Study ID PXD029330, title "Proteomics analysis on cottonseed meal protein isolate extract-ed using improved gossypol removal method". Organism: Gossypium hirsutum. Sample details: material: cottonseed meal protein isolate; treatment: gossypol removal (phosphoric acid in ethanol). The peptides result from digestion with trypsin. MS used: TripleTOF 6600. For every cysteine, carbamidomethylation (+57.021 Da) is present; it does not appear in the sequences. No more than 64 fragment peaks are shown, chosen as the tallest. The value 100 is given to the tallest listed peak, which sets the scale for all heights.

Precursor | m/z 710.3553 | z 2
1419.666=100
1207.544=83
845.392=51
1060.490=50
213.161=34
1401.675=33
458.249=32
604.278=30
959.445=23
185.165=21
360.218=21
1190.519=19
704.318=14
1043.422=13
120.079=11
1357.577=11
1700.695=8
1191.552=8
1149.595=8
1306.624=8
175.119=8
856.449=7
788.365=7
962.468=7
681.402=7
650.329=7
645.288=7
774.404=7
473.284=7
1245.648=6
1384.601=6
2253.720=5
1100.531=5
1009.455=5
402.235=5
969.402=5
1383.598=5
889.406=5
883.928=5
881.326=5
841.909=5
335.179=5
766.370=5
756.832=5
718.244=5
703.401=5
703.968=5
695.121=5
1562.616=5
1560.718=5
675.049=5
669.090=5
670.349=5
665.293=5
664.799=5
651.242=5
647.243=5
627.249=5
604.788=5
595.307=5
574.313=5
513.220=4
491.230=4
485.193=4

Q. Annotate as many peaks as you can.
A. 175.119 is y1, 458.249 is y3, 788.365 is y6, 845.392 is y7, 959.445 is y8, 1060.490 is y9, 1207.544 is y10, 604.278 is y10^2+, 1306.624 is y11, 213.161 is b2, 962.468 is b9, 1190.519 is y10-NH3, 645.288 is y11-NH3^2+, 185.165 is a2, 120.079 is immonium F

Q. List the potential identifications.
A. IVFTNGSQDPWR (99%)

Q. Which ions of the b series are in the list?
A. b2 and b9.

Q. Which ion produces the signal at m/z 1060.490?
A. Assignment for m/z 1060.490: y9, i.e. the last 9 residues (TNGSQDPWR), charge 1+.